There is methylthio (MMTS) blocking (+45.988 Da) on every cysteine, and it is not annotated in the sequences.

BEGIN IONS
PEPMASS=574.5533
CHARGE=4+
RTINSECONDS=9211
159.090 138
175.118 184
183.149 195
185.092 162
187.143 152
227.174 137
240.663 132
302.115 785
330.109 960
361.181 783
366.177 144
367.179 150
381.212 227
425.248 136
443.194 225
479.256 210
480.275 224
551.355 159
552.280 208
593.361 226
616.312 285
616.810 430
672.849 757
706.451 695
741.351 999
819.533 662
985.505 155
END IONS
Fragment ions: 175.118: y1 +R, 361.181: y3 +GE, 552.280: y9++, 616.312: y10++ +Q, 672.849: y11++ +L, 366.177: b3 +HDI, 479.256: b4 +I, 741.351: b6 +FD, 616.810: y10++ M+1
Peptide candidates:
1. HDIIFDPLLQFRPNLDGER 0.90
Mods: none
Formula: C104H159N29O30
Calculated mass: 2294.1808 Da
Precursor error: +1.4 ppm
Bonds covered: 8 of 18
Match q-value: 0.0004
Protein: Protein SOK1 (SOK1, P40317)
Protein positions: 392-410
Organism: Saccharomyces cerevisiae
Precursor neutral mass: 2294.184 Da

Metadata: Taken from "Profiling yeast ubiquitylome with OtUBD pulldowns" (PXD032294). organism=Saccharomyces cerevisiae. Yeast grown in YPD to mid-log phase and lysed by cryogrinding with NEM. Lysate was native or urea-denatured, then pulled down with OtUBD or control resin and eluted with glycine pH 2.5. Proteins were MMTS-alkylated, trypsin-digested and analysed by LC-MS/MS on a Q Exactive. Recorded for this sample: material: whole cell lysate, affinity pulldown eluate; medium: YPD; time: mid-exponential phase. The enzyme used for digestion was trypsin. For these measurements the instrument was Q Exactive.